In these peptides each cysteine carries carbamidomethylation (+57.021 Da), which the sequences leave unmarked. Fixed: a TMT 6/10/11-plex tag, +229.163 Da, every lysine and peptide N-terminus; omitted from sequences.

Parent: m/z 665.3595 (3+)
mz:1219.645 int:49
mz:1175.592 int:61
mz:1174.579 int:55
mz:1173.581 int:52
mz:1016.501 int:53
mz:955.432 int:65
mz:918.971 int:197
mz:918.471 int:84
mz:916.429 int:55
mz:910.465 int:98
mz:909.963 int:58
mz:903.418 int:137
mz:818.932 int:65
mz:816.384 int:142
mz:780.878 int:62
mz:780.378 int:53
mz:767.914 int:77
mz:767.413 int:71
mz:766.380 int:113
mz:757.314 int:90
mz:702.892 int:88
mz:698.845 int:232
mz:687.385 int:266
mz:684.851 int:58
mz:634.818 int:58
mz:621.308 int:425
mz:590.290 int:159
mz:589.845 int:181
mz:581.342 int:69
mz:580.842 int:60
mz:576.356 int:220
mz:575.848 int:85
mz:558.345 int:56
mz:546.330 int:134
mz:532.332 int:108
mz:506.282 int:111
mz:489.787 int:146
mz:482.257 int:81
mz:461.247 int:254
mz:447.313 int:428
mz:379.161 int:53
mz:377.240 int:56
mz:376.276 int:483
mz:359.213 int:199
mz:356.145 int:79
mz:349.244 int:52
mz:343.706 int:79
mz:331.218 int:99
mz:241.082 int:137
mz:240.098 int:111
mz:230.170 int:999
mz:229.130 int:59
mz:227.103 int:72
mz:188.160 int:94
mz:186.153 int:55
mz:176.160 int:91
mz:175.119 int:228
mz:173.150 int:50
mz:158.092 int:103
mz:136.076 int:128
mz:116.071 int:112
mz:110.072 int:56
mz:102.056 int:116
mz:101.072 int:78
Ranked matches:
1. EFDKLSPEESQAR (0.99)
Modifications: only the fixed ones | Precursor mass error: +2.2 ppm | Protein match: Reticulocalbin-3 (Rcn3, Q8BH97) | Residues: 67-79 | Organism: Mus musculus | Residues the ladder does not order: P7-E8, S10-A12
Matched peaks:
  101.07 Imm-Q
  102.06 Imm-E
  158.09 y1-NH3+
  175.12 y1+
  229.13 y2-NH3+
  230.17 intact tag
  331.22 a1+
  356.15 internal PEE
  359.21 b1+
  461.25 y4+
  489.79 b4++
  506.28 b2+
  546.33 b5++
  580.84 b6-H2O++
  581.34 b6-H2O++ M+1
  589.85 b6++
  590.29 y5+
  621.31 b3+
  687.39 y10++
  702.89 b8++
  767.41 b9++
  767.91 b9++ M+1
  816.38 y7+
  903.42 y8+
  1016.50 y9+

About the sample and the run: Species of origin: Mus musculus. Sample conditions: strain: C57BL/6 background; material: tibialis anterior muscle; health: mixed: healthy and Duchenne muscular dystrophy models; time: 16 weeks of age; multiplexed genotypes: wild type, mdx, mdx52 (3 mice each); fraction: IEF fraction 39. Protein cleavage by trypsin. Peptides were fragmented with HCD and the spectra were recorded on Q Exactive.